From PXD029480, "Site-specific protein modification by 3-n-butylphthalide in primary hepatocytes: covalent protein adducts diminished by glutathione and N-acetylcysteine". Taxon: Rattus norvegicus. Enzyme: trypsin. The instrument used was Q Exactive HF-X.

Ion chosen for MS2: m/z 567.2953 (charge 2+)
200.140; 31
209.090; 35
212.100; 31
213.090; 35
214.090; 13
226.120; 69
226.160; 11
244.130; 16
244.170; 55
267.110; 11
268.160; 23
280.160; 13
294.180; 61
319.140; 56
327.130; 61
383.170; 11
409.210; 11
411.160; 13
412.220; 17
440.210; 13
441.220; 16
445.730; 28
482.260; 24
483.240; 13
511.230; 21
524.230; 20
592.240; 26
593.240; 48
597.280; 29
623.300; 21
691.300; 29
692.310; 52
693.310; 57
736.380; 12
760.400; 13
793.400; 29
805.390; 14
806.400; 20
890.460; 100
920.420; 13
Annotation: y2 +FK (294.180); y3 +D (409.210); y4 +D (524.230); y5 +V (623.300); y6 +L (736.380); y7 +G (793.400); y8 +P (890.460); y8(2+) (445.730); b2 +DK (244.130); b2-H2O (226.120); int(PGLVD) (482.260); int(PGLVDD) (597.280)
Plausible peptides:
#1 DKPGLVDDFK (0.99)
Modifications: none
Theoretical neutral mass: 1132.5764 Da
Cleavages seen: 7 of 9
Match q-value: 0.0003
Observed mass: 1132.576 Da
Termini: one end was not made by the enzyme
Residues whose order the peaks leave open: D1-K2, F9-K10